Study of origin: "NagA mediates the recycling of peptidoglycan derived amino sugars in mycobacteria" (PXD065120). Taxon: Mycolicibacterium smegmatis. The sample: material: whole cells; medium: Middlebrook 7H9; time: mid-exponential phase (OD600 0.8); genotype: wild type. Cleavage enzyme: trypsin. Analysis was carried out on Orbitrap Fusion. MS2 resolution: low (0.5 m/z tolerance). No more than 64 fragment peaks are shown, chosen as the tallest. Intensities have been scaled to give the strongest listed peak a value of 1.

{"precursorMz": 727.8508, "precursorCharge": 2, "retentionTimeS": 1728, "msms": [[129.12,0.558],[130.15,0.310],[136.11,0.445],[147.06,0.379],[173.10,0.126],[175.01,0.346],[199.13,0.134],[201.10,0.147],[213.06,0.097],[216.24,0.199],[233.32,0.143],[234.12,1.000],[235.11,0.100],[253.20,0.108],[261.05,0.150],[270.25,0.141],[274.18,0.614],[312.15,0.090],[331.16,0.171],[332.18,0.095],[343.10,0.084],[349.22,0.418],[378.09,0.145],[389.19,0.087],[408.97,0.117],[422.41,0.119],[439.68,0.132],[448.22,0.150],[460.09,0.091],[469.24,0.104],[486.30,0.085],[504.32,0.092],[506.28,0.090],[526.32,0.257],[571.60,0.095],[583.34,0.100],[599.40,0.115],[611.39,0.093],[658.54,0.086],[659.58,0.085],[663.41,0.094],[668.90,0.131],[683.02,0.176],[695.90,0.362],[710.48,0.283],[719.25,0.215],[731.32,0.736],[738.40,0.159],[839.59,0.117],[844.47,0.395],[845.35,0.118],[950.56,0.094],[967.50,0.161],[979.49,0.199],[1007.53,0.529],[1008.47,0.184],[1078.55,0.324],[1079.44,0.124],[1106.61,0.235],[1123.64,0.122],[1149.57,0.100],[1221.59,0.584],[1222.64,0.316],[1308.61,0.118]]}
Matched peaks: 147.06 y1 +K, 234.12 y2 +S, 349.22 y3 +D, 448.22 y4 +V, 611.39 y5 +Y, 839.59 y7 +DI, 270.25 b2 +LR, 731.32 b6, 844.47 b7 +I, 1007.53 b8 +Y, 504.32 b8^2, 1106.61 b9 +V, 1221.59 b10 +D, 1308.61 b11 +S, 129.12 y1-H2O, 331.16 y3-H2O, 253.20 b2-NH3, 599.40 b5-NH3, 979.49 a8, 136.11 immonium Y, 845.35 b7 M+1, 1008.47 b8 M+1, 1222.64 b10 M+1
Hits:
1) LRGEC[Carbamidomethyl]DIYVDSK [very high]
Mods: carbamidomethylation on C5 | Precursor mass error: -0.1 ppm | Intensity explained: 52% | Bond coverage: 8 of 11 | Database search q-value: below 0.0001 | Source protein: Cell division initiation protein (MSMEG_2416, A0QV18) | Location: 200-211 | Order taken from the database: L1-R2, G3-C5